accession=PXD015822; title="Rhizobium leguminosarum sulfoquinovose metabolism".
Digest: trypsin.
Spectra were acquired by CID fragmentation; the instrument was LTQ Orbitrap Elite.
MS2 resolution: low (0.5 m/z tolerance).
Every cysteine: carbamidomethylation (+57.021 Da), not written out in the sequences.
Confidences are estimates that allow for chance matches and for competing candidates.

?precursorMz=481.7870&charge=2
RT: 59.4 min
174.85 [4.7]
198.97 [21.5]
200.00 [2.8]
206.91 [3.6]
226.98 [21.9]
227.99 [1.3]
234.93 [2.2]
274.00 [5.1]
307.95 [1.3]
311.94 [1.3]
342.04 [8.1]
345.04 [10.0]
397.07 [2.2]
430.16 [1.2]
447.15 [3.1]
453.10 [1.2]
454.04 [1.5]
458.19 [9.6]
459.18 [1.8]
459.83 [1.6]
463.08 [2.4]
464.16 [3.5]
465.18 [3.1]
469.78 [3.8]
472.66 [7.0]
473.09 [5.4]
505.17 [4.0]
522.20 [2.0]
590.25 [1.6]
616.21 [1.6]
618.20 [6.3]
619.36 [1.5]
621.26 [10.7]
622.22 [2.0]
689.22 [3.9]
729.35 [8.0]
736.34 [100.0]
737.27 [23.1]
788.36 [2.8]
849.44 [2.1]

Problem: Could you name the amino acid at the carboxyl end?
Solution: Arginine, i.e. R.

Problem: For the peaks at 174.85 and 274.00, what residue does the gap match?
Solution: A gap of 99.15 fits valine (V), residue mass 99.07.

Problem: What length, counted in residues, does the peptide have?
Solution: It has 8 residues.

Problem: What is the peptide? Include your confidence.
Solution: LIDYLAVR (prob. 0.99)

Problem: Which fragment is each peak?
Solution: 174.85: y1, 198.97: a2, 226.98: b2, 274.00: y2, 342.04: b3, 345.04: y3, 458.19: y4, 459.18: y4 isotope, 472.66: precursor-H2O^2, 505.17: b4, 618.20: b5, 619.36: b5 isotope, 621.26: y5, 622.22: y5 isotope, 689.22: b6, 736.34: y6, 737.27: y6 isotope, 788.36: b7, 849.44: y7